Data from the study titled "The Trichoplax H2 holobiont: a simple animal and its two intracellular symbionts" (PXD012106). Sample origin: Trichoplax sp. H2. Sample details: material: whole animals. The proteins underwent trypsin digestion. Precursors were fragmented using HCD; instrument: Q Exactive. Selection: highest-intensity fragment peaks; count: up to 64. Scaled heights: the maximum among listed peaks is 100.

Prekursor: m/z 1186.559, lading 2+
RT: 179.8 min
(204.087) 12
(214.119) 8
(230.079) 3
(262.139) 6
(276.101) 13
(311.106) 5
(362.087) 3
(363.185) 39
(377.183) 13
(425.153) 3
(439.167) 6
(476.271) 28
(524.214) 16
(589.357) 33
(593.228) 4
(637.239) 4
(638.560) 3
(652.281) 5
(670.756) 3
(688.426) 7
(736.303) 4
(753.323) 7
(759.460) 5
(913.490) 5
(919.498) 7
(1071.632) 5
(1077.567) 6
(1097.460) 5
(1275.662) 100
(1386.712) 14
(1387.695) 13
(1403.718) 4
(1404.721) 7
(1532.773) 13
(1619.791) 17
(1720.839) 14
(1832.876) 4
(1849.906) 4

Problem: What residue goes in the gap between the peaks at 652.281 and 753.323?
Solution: The gap comes to 101.042. The residue that fits is threonine (T), residue mass 101.048.

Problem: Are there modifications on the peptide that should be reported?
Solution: Yes, oxidation on M4 and carbamidomethylation on C14.

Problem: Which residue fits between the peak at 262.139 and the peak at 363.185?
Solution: The residue mass of threonine (T) is 101.048, which matches the gap of 101.046.

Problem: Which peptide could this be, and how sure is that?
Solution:
#1 VNYM[+15.9949]QTSEQPTGTC[+57.0215]AVLLTDK: 99%

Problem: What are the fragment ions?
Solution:
214.12 b2
262.14 y2
276.10 internal-M[+15.9949]Q
311.11 internal-YM[+15.9949]
363.19 y3
377.18 b3
439.17 internal-YM[+15.9949]Q
476.27 y4
524.21 b4
589.36 y5
652.28 b5
688.43 y6
736.30 b6-NH3
753.32 b6
759.46 y7
919.50 y8
1077.57 y10
1097.46 b9
1275.66 y12
1386.71 y13-NH3
1403.72 y13
1404.72 y13 13C
1532.77 y14
1619.79 y15
1720.84 y16

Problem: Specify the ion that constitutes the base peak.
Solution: The ion y12 gives the peak at m/z 1275.662; it corresponds to the last 12 residues (PTGTCAVLLTDK), charge 1+.

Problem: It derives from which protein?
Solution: Adenosine kinase (TRIADDRAFT_50549, B3S1W1, Trichoplax adhaerens), residues 111 to 131.